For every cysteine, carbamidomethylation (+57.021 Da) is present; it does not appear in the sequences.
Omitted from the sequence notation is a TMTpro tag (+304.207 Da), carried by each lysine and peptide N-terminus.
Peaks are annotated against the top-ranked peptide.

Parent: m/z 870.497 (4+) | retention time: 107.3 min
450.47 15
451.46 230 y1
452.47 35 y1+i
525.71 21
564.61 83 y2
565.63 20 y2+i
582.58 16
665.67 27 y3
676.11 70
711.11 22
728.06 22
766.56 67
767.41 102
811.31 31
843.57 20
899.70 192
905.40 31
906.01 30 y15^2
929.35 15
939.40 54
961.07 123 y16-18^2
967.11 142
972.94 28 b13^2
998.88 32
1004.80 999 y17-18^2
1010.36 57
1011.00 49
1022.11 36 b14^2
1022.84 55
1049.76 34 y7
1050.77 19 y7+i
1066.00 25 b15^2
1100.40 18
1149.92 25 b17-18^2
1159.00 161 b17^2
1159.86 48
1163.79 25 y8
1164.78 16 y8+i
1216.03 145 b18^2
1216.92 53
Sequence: GKTPVFQSSQTSSVSSVNPSVTTIK
Probability correct: 0.90
Formula: C134[13C]21H259N33[15N]6O49
Theoretical neutral mass: 3477.9500 Da
Matched intensity: 65%
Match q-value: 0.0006
From protein: Golgin subfamily A member 5 (GOLGA5, Q8TBA6)
Stretches of unproven order: G1-Q10, T11-S13, S16-V17, P19-T22

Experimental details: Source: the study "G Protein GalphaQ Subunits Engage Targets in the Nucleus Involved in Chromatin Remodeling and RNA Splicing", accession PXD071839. Sample species: Homo sapiens. Sample conditions: strain: HEK293A; material: cells; extract: streptavidin pulldown of biotinylated proteins; multiplexed conditions: Galphaq(Q209L)-TurboID, Galphaq(wild type)-TurboID, TurboID-CaaX control. Protease: trypsin. Acquired on Orbitrap Fusion with CID. The fragment scans are low resolution (about ±0.5 m/z).